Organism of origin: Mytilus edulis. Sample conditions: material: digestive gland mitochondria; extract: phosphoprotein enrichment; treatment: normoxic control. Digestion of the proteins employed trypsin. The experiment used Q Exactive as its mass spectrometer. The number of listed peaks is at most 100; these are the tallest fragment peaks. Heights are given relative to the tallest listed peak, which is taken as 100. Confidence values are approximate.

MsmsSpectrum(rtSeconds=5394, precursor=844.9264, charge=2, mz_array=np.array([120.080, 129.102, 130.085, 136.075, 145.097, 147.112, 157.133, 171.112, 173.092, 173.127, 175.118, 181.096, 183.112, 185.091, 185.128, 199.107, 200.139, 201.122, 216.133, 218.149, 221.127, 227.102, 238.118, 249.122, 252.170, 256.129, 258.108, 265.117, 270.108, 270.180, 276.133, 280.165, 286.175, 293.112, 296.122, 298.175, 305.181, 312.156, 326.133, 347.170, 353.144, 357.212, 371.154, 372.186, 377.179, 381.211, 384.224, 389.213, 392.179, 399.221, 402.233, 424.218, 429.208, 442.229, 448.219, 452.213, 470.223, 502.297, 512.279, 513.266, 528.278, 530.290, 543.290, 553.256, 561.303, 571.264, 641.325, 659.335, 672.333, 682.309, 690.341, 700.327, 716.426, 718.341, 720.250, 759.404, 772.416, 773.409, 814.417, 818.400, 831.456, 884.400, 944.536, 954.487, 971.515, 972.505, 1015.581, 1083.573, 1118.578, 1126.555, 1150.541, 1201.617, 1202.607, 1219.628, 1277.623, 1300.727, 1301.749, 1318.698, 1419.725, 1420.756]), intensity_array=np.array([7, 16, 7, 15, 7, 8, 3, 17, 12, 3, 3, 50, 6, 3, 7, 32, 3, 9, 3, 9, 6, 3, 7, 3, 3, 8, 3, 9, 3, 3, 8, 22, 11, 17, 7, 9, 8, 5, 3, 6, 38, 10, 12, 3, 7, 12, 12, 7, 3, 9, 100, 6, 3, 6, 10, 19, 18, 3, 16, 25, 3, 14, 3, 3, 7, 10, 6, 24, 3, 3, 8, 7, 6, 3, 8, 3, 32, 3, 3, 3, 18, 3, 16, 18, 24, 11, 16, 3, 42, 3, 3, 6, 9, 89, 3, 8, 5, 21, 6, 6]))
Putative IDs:
#1 GDPTVTFQALEQPSAK, 99%
Modified residues: none | Molecular formula: C74H117N19O26 | Theoretical neutral mass: 1687.8417 Da | Bond coverage: 12 of 15 | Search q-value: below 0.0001 | Protein: Ras GTPase-activating-like protein IQGAP1,Ras GTPase-activating-like protein IQGAP3,Ras GTPase-activating-like protein IQGAP2 (MEDL_30399, A0A8S3S8P5) | Position in protein: 361-376 | Organism: Mytilus edulis | Observed mass: 1687.838 Da
Labelled peaks:
y1	147.112
y2	218.149
y3	305.181
y4	402.233
y5	530.290
y6	659.335
y7	772.416
y9	971.515
y10	1118.578
y11	1219.628
y12	1318.698
b3	270.108
b4	371.154
b5	470.223
b6	571.264
b7	718.341
y1-H2O	129.102
y1-NH3	130.085
y2-H2O	200.139
y2-NH3	201.122
y4-H2O	384.224
y5-H2O	512.279
y5-NH3	513.266
y6-H2O	641.325
y9-NH3	954.487
y11-H2O	1201.617
y11-NH3	1202.607
b4-H2O	353.144
b5-H2O	452.213
b6-H2O	553.256
b7-H2O	700.327
a5	442.229
a7	690.341
internal AL-CO	157.133
internal PT-CO	171.112
internal PT-H2O	181.096
internal PS	185.091
internal AL	185.128
internal PT	199.107
internal TF-CO	221.127
internal PSA-H2O	238.118
internal TF	249.122
internal PSA	256.129
internal EQ	258.108
internal FQ	276.133
internal PTV-H2O	280.165
internal PTV	298.175
internal FQA	347.170
internal TFQ	377.179
internal PTVT	399.221
internal TFQA	448.219
Imm-F	120.080